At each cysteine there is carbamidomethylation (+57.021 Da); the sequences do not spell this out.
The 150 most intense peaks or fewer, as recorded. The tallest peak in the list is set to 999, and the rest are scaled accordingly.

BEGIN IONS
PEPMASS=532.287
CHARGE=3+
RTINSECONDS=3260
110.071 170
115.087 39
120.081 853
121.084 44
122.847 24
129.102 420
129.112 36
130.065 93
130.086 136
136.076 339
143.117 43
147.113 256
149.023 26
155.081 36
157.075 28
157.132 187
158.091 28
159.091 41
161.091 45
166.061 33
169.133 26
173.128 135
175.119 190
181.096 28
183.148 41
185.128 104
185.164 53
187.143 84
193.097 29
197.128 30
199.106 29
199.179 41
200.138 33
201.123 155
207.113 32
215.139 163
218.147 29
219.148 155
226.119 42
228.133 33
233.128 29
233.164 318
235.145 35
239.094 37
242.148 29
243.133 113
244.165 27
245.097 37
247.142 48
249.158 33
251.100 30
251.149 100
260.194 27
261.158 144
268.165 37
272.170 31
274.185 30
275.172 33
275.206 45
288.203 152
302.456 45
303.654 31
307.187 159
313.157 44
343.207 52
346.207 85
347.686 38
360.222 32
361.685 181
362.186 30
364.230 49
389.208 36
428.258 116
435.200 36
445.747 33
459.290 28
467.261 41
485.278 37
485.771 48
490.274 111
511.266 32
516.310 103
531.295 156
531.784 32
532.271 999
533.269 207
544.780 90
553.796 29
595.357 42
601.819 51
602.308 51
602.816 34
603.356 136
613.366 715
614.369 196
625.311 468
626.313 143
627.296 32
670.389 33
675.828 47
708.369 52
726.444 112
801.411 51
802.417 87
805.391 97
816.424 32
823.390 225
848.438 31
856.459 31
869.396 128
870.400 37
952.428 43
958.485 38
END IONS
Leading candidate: IHLM(+15.99)NPM(+15.99)IPGLAGAK 99%
Modified residues: oxidation on M4 and oxidation on M7
Calculated monoisotopic mass: 1593.8371 Da
Explained intensity: 36%
Backbone bonds with an ion: 13 of 14
Neutral mass: 1593.839 Da
Order taken from the database: I1-H2
Matched peaks:
147.113	y(1)+
218.147	y(2)+
275.172	y(3)+
346.207	y(4)+
459.290	y(5)+
516.310	y(6)+
613.366	y(7)+
307.187	y(7)++
726.444	y(8)+
485.771	y(10)++
251.149	b(2)+
364.230	b(3)+
511.266	b(4)+
625.311	b(5)+
313.157	b(5)++
361.685	b(6)++
869.396	b(7)+
435.200	b(7)++
129.102	y(1)-H2O+
130.086	y(1)-NH3+
200.138	y(2)-H2O+
201.123	y(2)-NH3+
856.459	y(9)-NH3+
242.148	int. GLA
268.165	int. IPG
467.261	int. PGLAGA
110.071	immonium H
362.186	b(6)++ M+1
614.369	y(7)+ M+1
626.313	b(5)+ M+1
870.400	b(7)+ M+1

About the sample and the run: The analysed material came from Nasonia vitripennis. Peptides were produced with trypsin as the protease. These spectra were measured on Q Exactive HF.